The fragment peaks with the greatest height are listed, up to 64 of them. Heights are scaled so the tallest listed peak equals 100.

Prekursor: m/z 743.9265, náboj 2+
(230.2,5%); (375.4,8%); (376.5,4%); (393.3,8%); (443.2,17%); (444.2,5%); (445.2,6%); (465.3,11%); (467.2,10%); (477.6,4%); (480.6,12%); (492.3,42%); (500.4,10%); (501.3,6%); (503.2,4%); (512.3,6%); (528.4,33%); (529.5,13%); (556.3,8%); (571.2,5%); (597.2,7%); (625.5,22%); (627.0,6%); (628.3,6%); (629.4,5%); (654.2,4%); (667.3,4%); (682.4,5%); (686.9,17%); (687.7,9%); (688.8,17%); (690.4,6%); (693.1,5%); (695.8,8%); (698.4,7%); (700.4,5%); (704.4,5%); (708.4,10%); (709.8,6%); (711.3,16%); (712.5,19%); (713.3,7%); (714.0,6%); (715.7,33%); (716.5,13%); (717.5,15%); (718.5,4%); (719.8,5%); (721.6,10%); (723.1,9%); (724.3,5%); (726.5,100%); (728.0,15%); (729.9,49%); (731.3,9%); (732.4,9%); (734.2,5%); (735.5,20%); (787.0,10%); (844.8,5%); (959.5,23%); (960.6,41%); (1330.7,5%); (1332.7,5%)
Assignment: [TMT6plex]-AGK[Acetyl]PPC[Carbamidomethyl]GATK[TMT6plex] (high)
Calculated monoisotopic mass: 1485.8379 Da | Share of listed intensity explained: 16% | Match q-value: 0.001 | Source protein: Replication termination factor 2 (RTF2, Q9BY42) | Protein's organism: Homo sapiens | Observed mass: 1485.838 Da
Explained peaks: 480.6 (y(7)(2+)) | 500.4 (a(3)) | 528.4 (b(3)) | 529.5 (b(3) iso1) | 556.3 (b(9)(2+) or y(8)-H2O(2+)) | 625.5 (b(4)) | 704.4 (b(5)-H2O) | 959.5 (y(7))

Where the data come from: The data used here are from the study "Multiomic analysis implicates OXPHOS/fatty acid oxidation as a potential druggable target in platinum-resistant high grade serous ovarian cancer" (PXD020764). The biological source of the sample is Homo sapiens. Conditions of this sample: material: cells; health: high grade serous ovarian cancer; extract: acetyl-lysine peptide enrichment (acetylome); multiplexed conditions: cell line pairs (platinum-sensitive and resistant), carboplatin 8 h, 24 h or vehicle, plus bridge channel. Proteins were digested with trypsin. Mass spectrometer: Orbitrap Fusion. Fragmentation method: CID. Fragment masses are of low resolution, good to about 0.5 m/z.